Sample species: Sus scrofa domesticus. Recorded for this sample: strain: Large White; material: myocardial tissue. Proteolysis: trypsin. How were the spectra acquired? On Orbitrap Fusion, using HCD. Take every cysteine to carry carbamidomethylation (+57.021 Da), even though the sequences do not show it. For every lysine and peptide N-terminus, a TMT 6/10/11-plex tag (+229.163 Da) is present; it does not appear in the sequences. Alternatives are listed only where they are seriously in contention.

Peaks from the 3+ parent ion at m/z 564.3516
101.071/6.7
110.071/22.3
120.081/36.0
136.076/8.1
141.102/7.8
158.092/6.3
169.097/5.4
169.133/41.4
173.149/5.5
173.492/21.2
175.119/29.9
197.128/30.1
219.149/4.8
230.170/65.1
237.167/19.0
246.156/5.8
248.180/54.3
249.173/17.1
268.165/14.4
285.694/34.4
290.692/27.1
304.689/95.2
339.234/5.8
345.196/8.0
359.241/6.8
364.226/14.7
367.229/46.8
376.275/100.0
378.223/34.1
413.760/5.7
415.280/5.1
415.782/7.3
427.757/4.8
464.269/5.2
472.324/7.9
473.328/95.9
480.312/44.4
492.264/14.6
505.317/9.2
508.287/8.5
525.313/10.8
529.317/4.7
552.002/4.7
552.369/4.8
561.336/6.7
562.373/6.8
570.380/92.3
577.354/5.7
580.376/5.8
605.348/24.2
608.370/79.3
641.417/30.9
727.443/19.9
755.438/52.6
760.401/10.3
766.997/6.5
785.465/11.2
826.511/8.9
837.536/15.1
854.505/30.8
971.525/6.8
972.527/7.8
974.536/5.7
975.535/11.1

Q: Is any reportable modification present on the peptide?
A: Modifications to report: none.

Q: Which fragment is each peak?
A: y1 +K = 376.275, y2 +P = 473.328, y2++ = 237.167, y3 +P = 570.380, y3++ = 285.694, y4 +A = 641.417, y6 +PV = 837.536, b1 +H = 367.229, b2 +L = 480.312, b3 +Q = 608.370, b3++ = 304.689, b4 +F = 755.438, b4++ = 378.223, b5 +V = 854.505, b5++ = 427.757, b8++ +PVA = 561.336, y3-H2O = 552.369, a1 = 339.234, a3 = 580.376, a4 = 727.443, a5 = 826.511, int(AP-CO) = 141.102, int(AP) = 169.097, int(VP-CO) = 169.133, int(VP) = 197.128, int(PVA) = 268.165, imm(Q) = 101.071, imm(H) = 110.071, imm(F) = 120.081, whole tag = 230.170

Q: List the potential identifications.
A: HLQFVPVAPPK
P(correct): 99%

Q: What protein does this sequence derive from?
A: Dystroglycan 1 (DAG1, Q29243), residues 697 to 707 (shared; other genes: 1).